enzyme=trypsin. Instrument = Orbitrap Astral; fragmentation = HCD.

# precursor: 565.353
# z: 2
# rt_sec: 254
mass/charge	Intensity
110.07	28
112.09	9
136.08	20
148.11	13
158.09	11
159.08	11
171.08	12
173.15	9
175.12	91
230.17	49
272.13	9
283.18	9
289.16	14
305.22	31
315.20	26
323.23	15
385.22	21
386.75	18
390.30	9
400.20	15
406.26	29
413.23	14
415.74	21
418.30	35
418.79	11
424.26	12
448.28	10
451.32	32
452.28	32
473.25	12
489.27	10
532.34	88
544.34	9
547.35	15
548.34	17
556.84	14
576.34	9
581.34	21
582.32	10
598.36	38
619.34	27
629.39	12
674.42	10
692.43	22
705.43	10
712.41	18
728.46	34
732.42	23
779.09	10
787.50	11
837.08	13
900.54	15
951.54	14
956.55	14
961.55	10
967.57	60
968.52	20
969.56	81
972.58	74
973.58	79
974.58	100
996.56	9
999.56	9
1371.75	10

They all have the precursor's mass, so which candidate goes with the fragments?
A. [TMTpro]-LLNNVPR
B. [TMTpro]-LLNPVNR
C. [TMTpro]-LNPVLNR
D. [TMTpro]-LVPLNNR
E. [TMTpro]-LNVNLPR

The peptide is [TMTpro]-LNPVLNR (C).

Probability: 0.99
Labelled peaks: imm(R-17) at 112.09; y1-17 at 158.09; y1 at 175.12; y2-17 at 272.13; y2 at 289.16; y3-17 at 385.22; a1 at 390.30; b1 at 418.30; b2 at 532.34; precursor-17^2 at 556.84; y5-17 at 581.34; y5 at 598.36; b3 at 629.39; y6 at 712.41; b4 at 728.46